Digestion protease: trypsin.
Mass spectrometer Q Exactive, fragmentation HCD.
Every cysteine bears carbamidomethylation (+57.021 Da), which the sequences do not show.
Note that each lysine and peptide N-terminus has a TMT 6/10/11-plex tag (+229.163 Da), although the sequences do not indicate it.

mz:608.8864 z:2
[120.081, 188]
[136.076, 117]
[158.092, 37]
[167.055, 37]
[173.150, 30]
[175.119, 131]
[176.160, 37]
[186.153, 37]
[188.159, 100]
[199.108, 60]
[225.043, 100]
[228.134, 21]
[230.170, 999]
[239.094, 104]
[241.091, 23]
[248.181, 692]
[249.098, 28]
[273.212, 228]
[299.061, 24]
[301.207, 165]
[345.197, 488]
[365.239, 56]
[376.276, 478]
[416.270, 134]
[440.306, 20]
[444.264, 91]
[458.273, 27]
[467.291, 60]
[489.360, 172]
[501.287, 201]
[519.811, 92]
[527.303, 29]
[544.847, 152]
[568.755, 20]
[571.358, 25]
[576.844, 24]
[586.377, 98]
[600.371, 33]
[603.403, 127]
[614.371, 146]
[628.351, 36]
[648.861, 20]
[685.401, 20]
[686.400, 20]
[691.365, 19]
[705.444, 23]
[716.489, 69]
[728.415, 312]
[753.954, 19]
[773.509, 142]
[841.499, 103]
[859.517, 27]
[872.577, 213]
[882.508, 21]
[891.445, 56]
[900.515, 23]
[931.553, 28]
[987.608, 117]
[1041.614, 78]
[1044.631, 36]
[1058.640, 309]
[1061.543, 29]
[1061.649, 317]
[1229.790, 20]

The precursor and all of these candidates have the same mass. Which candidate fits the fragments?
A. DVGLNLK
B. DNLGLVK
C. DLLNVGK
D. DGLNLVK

The answer is DVGLNLK, option A. Matching the b and y ions to the spectrum gives 12 for A, 4 for B, 7 for C and 4 for D.

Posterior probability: 0.99
Identified fragments:
- 230.170: cleaved tag
- 345.197: b_1
- 376.276: y_1
- 416.270: a_2
- 444.264: b_2
- 489.360: y_2
- 501.287: b_3
- 586.377: y_3-17
- 600.371: precursor-17^2
- 603.403: y_3
- 614.371: b_4
- 716.489: y_4
- 728.415: b_5
- 773.509: y_5
- 841.499: b_6
- 872.577: y_6